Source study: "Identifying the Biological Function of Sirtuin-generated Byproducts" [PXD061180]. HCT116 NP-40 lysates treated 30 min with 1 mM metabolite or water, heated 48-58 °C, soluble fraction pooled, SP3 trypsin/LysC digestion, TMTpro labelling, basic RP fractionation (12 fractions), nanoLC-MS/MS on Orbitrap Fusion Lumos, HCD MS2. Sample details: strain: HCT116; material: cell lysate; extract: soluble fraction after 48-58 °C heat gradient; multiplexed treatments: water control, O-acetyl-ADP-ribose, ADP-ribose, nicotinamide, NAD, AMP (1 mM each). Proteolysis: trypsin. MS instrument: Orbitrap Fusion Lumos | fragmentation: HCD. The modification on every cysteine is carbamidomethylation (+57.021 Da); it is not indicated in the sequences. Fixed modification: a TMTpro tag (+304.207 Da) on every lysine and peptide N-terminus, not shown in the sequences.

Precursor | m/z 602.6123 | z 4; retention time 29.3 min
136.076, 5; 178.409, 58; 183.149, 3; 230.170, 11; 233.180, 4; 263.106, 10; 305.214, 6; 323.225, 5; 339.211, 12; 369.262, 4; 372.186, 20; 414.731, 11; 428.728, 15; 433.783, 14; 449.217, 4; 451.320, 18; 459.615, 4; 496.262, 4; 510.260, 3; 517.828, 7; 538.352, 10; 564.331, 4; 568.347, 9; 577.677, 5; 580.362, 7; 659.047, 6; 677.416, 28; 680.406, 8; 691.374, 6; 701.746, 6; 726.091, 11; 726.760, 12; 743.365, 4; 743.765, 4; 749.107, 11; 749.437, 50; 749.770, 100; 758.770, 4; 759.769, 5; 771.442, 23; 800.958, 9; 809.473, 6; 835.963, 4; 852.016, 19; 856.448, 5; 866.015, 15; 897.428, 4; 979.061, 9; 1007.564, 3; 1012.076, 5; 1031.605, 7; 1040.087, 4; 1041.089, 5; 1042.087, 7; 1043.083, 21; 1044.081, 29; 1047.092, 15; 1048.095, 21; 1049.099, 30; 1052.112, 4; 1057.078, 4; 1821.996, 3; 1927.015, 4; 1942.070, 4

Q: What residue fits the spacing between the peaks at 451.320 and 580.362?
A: For a gap of 129.042, the match is glutamate (E), with residue mass 129.043.

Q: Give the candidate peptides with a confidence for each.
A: KEPAWRPSGIPEK (prob. 0.99)

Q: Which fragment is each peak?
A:
305.21 → whole tag
339.21 → y3++
369.26 → b1++
433.78 → b2++
451.32 → y1
459.62 → b6+++
517.83 → b4++
577.68 → b10+++
580.36 → y2
677.42 → y3
680.41 → b6-NH3++
771.44 → y11++
800.96 → b9-NH3++
809.47 → b9++
835.96 → y12++
866.02 → b10++
979.06 → b12++
1031.61 → y7

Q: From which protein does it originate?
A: Polyamine-modulated factor 1 (PMF1, Q6P1K2), residues 119 to 131.

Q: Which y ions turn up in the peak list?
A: y1, y2, y3, y7, y11 and y12.

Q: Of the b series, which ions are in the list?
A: b1, b2, b4, b6, b9, b10 and b12.

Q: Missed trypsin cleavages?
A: 1 missed, following K1.